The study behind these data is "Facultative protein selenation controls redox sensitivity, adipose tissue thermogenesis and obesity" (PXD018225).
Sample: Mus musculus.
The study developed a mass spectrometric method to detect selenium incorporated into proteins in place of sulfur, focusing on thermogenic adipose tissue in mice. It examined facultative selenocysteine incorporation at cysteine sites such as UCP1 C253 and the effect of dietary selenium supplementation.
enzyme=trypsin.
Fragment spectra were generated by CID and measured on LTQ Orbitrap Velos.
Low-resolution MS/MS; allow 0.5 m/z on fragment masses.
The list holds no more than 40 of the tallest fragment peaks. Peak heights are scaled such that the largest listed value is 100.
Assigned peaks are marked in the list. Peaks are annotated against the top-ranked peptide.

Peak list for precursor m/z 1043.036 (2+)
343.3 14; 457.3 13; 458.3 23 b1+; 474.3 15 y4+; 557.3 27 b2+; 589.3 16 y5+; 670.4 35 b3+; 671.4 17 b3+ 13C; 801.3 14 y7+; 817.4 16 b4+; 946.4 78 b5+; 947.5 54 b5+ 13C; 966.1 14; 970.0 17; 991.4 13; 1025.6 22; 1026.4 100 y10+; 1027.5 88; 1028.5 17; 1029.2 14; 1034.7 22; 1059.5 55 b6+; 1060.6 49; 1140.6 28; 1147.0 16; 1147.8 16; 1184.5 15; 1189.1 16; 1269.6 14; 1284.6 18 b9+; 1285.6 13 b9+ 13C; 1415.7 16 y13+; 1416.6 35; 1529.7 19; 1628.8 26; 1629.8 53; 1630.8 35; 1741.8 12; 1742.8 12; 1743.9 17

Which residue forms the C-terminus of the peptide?
R, that is, arginine.

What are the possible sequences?
[TMT6plex]-C[Nethylmaleimide]VIFEIPGAPDDEAVR, confident, 99%

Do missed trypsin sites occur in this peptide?
Zero.

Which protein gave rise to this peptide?
Splicing factor 45 (Rbm17, Q8JZX4), residues 343 to 358.

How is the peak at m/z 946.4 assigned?
Identity of m/z 946.4: b5+ - the first 5 residues (CVIFE), charge 1+.

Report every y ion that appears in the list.
y4, y5, y7, y10 and y13.